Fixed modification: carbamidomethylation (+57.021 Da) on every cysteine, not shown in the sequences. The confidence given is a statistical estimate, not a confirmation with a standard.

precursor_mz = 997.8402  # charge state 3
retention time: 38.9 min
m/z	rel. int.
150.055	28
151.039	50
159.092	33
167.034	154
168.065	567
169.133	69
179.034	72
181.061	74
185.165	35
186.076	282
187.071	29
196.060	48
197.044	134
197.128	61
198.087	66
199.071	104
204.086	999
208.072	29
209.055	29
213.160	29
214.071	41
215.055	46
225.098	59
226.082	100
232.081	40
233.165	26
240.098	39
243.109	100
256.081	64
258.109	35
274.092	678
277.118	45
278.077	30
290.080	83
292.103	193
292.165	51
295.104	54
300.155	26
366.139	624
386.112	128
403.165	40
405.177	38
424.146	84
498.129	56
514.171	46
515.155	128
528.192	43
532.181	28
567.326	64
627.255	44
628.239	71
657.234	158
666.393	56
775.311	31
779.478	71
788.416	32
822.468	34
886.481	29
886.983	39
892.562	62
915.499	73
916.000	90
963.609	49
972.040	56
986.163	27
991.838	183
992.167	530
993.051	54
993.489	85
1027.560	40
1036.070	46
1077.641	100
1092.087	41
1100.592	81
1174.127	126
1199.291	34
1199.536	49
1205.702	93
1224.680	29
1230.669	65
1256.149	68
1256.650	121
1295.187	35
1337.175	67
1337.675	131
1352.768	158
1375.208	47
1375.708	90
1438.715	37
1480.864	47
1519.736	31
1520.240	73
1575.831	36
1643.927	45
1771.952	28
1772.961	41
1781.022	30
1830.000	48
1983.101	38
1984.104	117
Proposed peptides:
1. QNCELFEQLGEYKFQNALLVRYTK, 0.99
Modifications: only the fixed ones
Chemical formula: C135H207N35O40S
Calculated mass: 2990.4960 Da
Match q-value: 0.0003
Observed mass: 2990.499 Da
Residues whose order the peaks leave open: Q1-N2, N16-A17, R21-K24
Labelled peaks:
- b2-H2O, 225.098
- b2-NH3, 226.082
- b2, 243.109
- int(LGE), 300.155
- b3-NH3, 386.112
- int(CEL), 403.165
- int(FEQ), 405.177
- b4-H2O, 514.171
- b4-NH3, 515.155
- b4, 532.181
- y4, 567.326
- b5-H2O, 627.255
- b5-NH3, 628.239
- y5, 666.393
- b6-NH3, 775.311
- y6, 779.478
- y13²⁺, 822.468
- y14²⁺, 886.983
- y7, 892.562
- y15²⁺, 915.499
- y15²⁺ isotope, 916.000
- y16²⁺, 972.040
- precursor-H2O³⁺, 991.838
- precursor-NH3³⁺, 992.167
- y17-NH3²⁺, 1027.560
- y17²⁺, 1036.070
- y9, 1077.641
- y18-NH3²⁺, 1092.087
- y18²⁺, 1100.592
- y19²⁺, 1174.127
- y10, 1205.702
- y20²⁺, 1230.669
- y21²⁺, 1295.187
- y11, 1352.768
- y22²⁺, 1375.208
- y22²⁺ isotope, 1375.708
- y12, 1480.864
- y13, 1643.927
- y14, 1772.961
- y15, 1830.000

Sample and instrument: The sample: material: plasma. Proteolysis was carried out with trypsin. Fragmentation by HCD.